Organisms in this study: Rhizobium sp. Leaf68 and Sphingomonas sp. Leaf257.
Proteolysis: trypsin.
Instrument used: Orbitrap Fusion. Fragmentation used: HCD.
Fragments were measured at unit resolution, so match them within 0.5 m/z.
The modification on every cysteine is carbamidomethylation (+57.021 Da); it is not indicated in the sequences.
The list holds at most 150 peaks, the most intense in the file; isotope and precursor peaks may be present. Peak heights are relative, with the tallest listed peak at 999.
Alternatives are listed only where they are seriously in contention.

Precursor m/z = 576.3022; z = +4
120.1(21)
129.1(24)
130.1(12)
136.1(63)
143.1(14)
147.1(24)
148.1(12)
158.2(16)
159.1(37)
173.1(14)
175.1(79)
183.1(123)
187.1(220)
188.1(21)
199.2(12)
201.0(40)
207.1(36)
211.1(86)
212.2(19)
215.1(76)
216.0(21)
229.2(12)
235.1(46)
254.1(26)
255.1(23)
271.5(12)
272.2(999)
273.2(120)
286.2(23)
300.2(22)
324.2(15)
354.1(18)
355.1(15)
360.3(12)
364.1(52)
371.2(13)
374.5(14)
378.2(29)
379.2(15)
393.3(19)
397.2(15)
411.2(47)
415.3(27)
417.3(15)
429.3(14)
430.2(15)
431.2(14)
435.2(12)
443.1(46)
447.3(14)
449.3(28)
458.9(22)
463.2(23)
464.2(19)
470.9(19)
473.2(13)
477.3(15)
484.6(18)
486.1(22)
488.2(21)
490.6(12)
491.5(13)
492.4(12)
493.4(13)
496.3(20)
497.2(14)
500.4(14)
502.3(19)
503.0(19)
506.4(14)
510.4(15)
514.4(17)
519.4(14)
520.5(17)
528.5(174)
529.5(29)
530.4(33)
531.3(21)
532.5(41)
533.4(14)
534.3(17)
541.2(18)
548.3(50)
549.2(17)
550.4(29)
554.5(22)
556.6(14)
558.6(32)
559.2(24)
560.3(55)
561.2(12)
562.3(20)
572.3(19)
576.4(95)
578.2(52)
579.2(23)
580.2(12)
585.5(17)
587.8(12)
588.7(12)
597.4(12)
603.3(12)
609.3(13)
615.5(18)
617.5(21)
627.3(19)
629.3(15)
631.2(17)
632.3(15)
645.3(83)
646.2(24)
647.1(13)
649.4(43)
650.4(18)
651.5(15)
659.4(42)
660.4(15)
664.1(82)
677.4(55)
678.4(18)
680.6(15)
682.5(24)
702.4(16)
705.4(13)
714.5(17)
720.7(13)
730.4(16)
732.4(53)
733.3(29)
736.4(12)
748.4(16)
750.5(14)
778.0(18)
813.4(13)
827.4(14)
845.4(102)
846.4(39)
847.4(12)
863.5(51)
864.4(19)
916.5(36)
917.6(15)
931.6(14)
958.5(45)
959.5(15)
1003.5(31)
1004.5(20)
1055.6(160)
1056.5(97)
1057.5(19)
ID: TLYAEVADLPIISPHGHTDPR
Chance of being right: 99%
Close rivals: none
Mods: none | Precursor error: +1.9 ppm | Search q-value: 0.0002
Ions assigned: 272.2 = y2; 187.1 = a2; 528.5 = b10-H2O(2+); 1055.6 = b10-H2O or b20-H2O(2+); 845.4 = b8-H2O; 664.1 = y12(2+); 175.1 = y1; 215.1 = b2; 136.1 = imm Y; 560.3 = b5-H2O; 677.4 = b6; 863.5 = b8; 659.4 = b6-H2O; 846.4 = b8-H2O M+1; 916.5 = y8; 1003.5 = y9; 378.2 = b3; 449.3 = b4; 254.1 = y2-H2O; 682.5 = y6; 488.2 = y4; 1004.5 = y9 M+1; 864.4 = b8 M+1; 678.4 = b6 M+1; 660.4 = b6-H2O M+1; 917.6 = y8 M+1; 561.2 = b5-H2O M+1